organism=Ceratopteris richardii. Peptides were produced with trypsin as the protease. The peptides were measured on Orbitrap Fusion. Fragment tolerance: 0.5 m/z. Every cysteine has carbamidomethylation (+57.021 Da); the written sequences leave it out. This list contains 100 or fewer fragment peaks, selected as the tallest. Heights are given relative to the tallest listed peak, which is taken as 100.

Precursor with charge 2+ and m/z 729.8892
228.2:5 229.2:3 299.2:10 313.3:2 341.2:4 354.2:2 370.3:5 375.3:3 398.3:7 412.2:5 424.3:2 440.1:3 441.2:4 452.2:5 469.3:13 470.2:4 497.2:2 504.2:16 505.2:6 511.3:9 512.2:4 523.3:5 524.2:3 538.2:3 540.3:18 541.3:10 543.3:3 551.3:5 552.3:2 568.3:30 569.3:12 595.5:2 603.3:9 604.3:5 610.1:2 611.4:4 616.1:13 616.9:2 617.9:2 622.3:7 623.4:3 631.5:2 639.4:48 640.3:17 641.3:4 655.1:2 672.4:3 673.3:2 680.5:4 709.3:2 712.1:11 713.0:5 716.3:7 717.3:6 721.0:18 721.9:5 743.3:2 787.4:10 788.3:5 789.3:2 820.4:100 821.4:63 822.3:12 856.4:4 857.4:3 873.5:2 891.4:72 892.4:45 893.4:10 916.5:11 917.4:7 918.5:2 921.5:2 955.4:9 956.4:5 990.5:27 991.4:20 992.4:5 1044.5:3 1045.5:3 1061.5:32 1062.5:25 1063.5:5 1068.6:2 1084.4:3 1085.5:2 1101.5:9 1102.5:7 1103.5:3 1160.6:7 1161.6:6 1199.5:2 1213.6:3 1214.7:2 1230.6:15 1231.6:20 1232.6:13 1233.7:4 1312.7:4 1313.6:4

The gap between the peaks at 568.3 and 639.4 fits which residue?
A difference of 71.1 is observed; it matches alanine (A), residue mass 71.0.

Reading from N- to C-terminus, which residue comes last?
R = arginine.

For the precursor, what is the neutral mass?
That works out to 1457.764 Da: (m/z − 1.00728) × 2.

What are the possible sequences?
1. VQAVAVAPGQFESR, confident

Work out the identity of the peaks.
820.4 y7; 891.4 y8; 821.4 y7 isotope; 639.4 b7; 892.4 y8 isotope; 1061.5 y10; 568.3 b6; 990.5 y9; 1062.5 y10 isotope; 1231.6 y12; 991.4 y9 isotope; 721.0 precursor-H2O++; 540.3 a6; 640.3 b7 isotope; 1232.6 y12 isotope; 469.3 b5; 569.3 b6 isotope; 299.2 b3; 622.3 b7-NH3; 1160.6 y11; 398.3 b4; 1161.6 y11 isotope; 452.2 b5-NH3; 551.3 b6-NH3; 228.2 b2; 611.4 a7; 470.2 b5 isotope; 441.2 a5; 1044.5 y10-NH3; 1213.6 y12-H2O; 623.4 b7-NH3 isotope; 538.2 y4; 1045.5 y10-NH3 isotope; 873.5 y8-H2O; 921.5 b10; 552.3 b6-NH3 isotope; 1068.6 b11

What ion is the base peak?
m/z 820.4 corresponds to y7, i.e. the last 7 residues (PGQFESR), charge 1+.

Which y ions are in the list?
y4, y7, y8, y9, y10, y11 and y12.